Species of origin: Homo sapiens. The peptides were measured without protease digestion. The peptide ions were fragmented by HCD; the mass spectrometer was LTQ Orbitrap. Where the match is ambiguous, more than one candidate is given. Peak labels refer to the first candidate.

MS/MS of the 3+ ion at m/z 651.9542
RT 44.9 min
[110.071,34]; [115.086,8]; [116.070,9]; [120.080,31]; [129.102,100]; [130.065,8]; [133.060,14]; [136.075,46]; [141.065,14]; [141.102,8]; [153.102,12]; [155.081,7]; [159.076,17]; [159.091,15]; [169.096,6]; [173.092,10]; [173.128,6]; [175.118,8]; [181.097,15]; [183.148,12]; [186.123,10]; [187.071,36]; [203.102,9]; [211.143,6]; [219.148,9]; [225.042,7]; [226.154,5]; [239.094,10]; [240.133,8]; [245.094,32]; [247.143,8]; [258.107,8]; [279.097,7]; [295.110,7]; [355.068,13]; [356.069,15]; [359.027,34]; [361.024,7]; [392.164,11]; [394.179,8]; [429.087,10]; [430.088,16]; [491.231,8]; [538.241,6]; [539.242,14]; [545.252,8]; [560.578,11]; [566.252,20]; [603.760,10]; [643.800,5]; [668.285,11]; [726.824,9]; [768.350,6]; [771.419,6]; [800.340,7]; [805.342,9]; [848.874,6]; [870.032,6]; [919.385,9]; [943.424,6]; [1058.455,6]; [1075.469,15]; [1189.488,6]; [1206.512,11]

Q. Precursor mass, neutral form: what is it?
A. In daltons, 1952.841, from (m/z − 1.00728) × 3.

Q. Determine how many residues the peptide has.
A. It contains 17 residues.

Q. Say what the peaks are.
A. 133.060 (y(1) +N), 539.242 (y(4) +KYD), 668.285 (y(5) +E), 805.342 (y(6) +H), 919.385 (y(7) +N), 1075.469 (y(9) +GV), 538.241 (y(9)++), 1206.512 (y(10) +M), 603.760 (y(10)++), 726.824 (y(12)++ +FV), 800.340 (y(13)++ +M(+15.99)), 848.874 (y(14)++ +P), 566.252 (y(14)+++), 187.071 (b(2) +AD), 258.107 (b(3) +A), 1058.455 (y(9)-NH3), 1189.488 (y(10)-NH3), 768.350 (y(13)-CH4SO++), 159.076 (a(2)), 392.164 (internal-PM(+15.99)F), 394.179 (internal-M(+15.99)FV), 491.231 (internal-PM(+15.99)FV), 110.071 (immonium H), 120.080 (immonium F), 136.075 (immonium Y)

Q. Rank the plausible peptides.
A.
#1 ADAPM(+15.99)FVMGVNHEKYDN - almost certain, 99%